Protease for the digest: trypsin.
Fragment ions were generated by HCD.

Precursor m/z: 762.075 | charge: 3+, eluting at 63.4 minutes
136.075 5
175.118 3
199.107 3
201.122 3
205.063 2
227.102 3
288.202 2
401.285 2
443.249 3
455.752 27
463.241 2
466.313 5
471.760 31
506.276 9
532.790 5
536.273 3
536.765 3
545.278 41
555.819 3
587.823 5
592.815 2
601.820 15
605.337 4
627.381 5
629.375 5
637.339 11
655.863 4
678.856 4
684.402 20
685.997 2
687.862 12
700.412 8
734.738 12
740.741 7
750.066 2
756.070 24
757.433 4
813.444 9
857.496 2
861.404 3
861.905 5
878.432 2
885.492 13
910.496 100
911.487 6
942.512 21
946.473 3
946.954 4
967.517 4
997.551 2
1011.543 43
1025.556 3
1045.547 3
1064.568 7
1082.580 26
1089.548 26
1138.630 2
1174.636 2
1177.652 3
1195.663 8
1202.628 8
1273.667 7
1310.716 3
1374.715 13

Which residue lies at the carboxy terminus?
R, arginine.

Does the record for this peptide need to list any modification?
Yes. To be listed: oxidation on M10.

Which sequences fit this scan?
1. RPVIYAGQGM[+15.9949]LATPEGPELLR, 0.99

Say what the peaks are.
{"910.50": "y8", "1011.54": "y9", "545.28": "b10++", "471.76": "b9++", "455.75": "y8++", "1089.55": "b10", "1082.58": "y10", "756.07": "parent-H2O+++", "942.51": "b9", "684.40": "y6", "601.82": "b11++", "885.49": "b8", "1374.72": "b13", "687.86": "b13++", "637.34": "b12++", "506.28": "y9++", "813.44": "y7", "1195.66": "y11", "700.41": "b6", "1202.63": "b11", "1273.67": "b12", "740.74": "parent-CH4SO+++", "629.38": "b5", "136.08": "immonium Y", "627.38": "y5", "466.31": "b4", "532.79": "y10-H2O++", "757.43": "b7", "678.86": "b13-H2O++", "1310.72": "b13-CH4SO", "227.10": "internal-PE", "1025.56": "b10-CH4SO", "536.27": "b10-H2O++", "443.25": "b8++", "1177.65": "y11-H2O", "536.77": "b10-NH3++", "175.12": "y1", "199.11": "internal-TP", "1138.63": "b11-CH4SO", "205.06": "internal-GM[+15.9949]", "401.29": "y3", "857.50": "a8", "1174.64": "a11", "288.20": "y2", "592.82": "b11-H2O++"}

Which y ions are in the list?
y1, y2, y3, y5, y6, y7, y8, y9, y10 and y11.

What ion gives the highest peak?
The ion y8 gives the peak at m/z 910.496; it corresponds to the last 8 residues (PEGPELLR), charge 1+.